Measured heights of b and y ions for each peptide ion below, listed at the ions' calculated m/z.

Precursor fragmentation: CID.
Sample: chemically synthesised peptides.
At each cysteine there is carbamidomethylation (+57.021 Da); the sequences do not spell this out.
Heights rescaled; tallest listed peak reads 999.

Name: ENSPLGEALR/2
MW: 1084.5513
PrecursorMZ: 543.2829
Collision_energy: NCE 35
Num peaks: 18
175.119 144 y1
244.093 80 b2
288.203 276 y2
329.698 10 y6^2+
331.125 89 b3
359.240 999 y3
378.224 624 y7^2+
421.740 203 y8^2+
488.283 167 y4
545.304 1 y5
598.283 32 b6
658.388 65 y6
727.326 91 b7
755.441 427 y7
798.363 70 b8
842.473 149 y8
911.447 31 b9
956.516 9 y9

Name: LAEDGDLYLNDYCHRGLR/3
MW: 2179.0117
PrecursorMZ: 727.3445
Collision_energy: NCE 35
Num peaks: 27
251.166 22 y4^2+
288.203 44 y2
314.171 106 b3
319.696 32 y5^2+
345.224 30 y3
429.198 279 b4
481.243 430 y7^2+
486.219 69 b5
501.326 30 y4
538.756 161 y8^2+
595.778 638 y9^2+
601.246 248 b6
638.385 118 y5
652.320 999 y10^2+
714.330 215 b7
790.394 710 y12^2+
798.415 65 y6
840.354 59 b14^2+
847.907 733 y13^2+
877.394 516 b8
946.915 137 b16^2+
961.478 237 y7
990.478 466 b9
1003.457 158 b17^2+
1076.505 23 y8
1190.548 22 y9
1219.548 104 b11

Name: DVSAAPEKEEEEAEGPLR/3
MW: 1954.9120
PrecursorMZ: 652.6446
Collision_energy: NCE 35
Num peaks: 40
193.132 2 y3^2+
215.103 36 b2
286.164 12 y5^2+
288.203 3 y2
302.135 30 b3
373.172 29 b4
385.256 176 y3
386.203 48 y7^2+
442.277 635 y4
444.209 172 b5
450.725 8 y8^2+
464.225 8 b9^2+
515.246 22 y9^2+
528.746 26 b10^2+
541.262 8 b6
571.320 345 y5
579.767 14 y10^2+
593.267 80 b11^2+
642.357 132 y6
643.815 181 y11^2+
657.788 33 b12^2+
670.304 6 b7
693.307 550 b13^2+
708.336 27 y12^2+
756.862 444 y13^2+
757.828 999 b14^2+
771.400 63 y7
786.339 330 b15^2+
798.399 6 b8
827.900 100 y15^2+
871.416 655 y16^2+
891.407 81 b17^2+
900.442 27 y8
920.950 3 y17^2+
927.442 14 b9
1056.484 25 b10
1158.527 10 y10
1185.527 16 b11
1314.570 10 b12
1385.607 1 b13

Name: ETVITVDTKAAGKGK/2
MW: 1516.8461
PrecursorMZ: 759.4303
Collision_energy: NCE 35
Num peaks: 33
231.098 6 b2
330.166 136 b3
330.214 136 y7^2+
332.229 44 y3
380.737 13 y8^2+
389.251 104 y4
438.251 14 y9^2+
443.250 110 b4
460.288 125 y5
494.271 111 b9^2+
531.325 242 y6
538.309 169 y11^2+
544.298 71 b5
565.309 16 b11^2+
594.851 375 y12^2+
643.366 47 b6
644.385 365 y13^2+
659.420 135 y7
686.378 223 b14^2+
694.909 514 y14^2+
760.468 2 y8
859.441 32 b8
875.495 714 y9
974.563 481 y10
987.536 20 b9
1058.573 150 b10
1075.611 999 y11
1129.610 126 b11
1186.631 57 b12
1188.695 234 y12
1287.763 29 y13
1314.726 161 b13
1371.748 37 b14

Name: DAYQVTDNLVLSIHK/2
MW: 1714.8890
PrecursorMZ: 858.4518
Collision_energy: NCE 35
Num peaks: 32
284.172 71 y2
350.135 76 b3
397.256 94 y3
405.266 8 y7^2+
462.287 13 y8^2+
478.193 128 b4
484.288 354 y4
519.801 1 y9^2+
570.325 10 y10^2+
577.262 185 b5
597.372 368 y5
619.859 24 y11^2+
678.309 69 b6
683.888 153 y12^2+
696.440 195 y6
793.336 65 b7
800.938 162 y14^2+
809.524 82 y7
907.379 21 b8
923.567 347 y8
1020.463 202 b9
1038.594 273 y9
1119.532 176 b10
1139.642 999 y10
1232.616 155 b11
1238.710 471 y11
1319.648 31 b12
1366.769 56 y12
1432.732 10 b13
1529.832 4 y13
1569.791 87 b14
1600.869 1 y14

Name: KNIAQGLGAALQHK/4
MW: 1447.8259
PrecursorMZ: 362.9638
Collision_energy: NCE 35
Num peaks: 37
122.076 2 b2^2+
138.082 3 y3^3+
147.113 65 y1
199.455 67 y5^3+
214.137 181 b4^2+
223.134 5 y6^3+
242.142 19 y7^3+
243.145 30 b2
263.161 20 y4^2+
278.166 415 b5^2+
279.836 84 y8^3+
284.172 40 y2
298.679 403 y5^2+
298.843 403 y9^3+
306.677 79 b6^2+
334.198 84 y6^2+
341.530 249 y10^3+
356.229 210 b3
362.709 2 y7^2+
363.219 2 b7^2+
412.230 59 y3
419.251 162 y8^2+
427.248 214 b9^2+
427.266 214 b4
440.918 22 y13^3+
447.761 999 y9^2+
511.791 501 y10^2+
519.309 3 b11^2+
525.314 92 y4
547.309 11 y11^2+
555.325 95 b5
583.338 3 b12^2+
596.352 147 y5
612.346 110 b6
667.389 1 y6
724.410 7 y7
725.430 4 b7

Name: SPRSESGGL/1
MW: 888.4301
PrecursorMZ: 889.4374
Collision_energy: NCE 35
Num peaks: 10
333.177 12 y4
341.193 76 b3
428.225 42 b4
549.251 23 y6
557.268 366 b5
644.300 18 b6
701.321 92 b7
705.353 999 y7
758.343 165 b8
802.405 143 y8

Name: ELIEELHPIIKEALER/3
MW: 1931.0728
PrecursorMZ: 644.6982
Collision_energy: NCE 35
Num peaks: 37
243.134 128 b2
304.162 22 y2
309.166 16 y5^2+
356.218 35 b3
373.214 70 y6^2+
417.246 47 y3
429.756 70 y7^2+
481.253 33 b8^2+
485.261 50 b4
486.298 33 y8^2+
488.283 84 y4
534.824 619 y9^2+
537.795 25 b9^2+
594.337 77 b10^2+
603.354 651 y10^2+
614.303 159 b5
617.325 999 y5
658.385 25 b11^2+
659.896 395 y11^2+
722.906 27 b12^2+
724.417 533 y12^2+
727.387 211 b6
745.420 71 y6
758.424 48 b13^2+
788.938 659 y13^2+
845.480 965 y14^2+
858.504 46 y7
864.446 99 b7
879.488 113 b15^2+
961.499 11 b8
971.588 9 y8
1068.641 41 y9
1074.583 15 b9
1187.667 10 b10
1205.700 6 y10
1315.762 2 b11
1689.953 1 y14

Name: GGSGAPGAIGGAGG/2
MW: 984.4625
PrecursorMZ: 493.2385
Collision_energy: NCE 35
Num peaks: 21
202.082 14 b3
204.098 6 y3
259.104 15 b4
261.119 41 y4
318.141 170 y5
330.141 437 b5
427.194 78 b6
431.225 194 y6
484.215 354 b7
502.262 16 y7
555.252 168 b8
559.283 24 y8
656.336 999 y9
668.336 230 b9
725.358 77 b10
727.373 28 y10
782.379 22 b11
784.395 24 y11
853.416 64 b12
871.427 8 y12
910.438 6 b13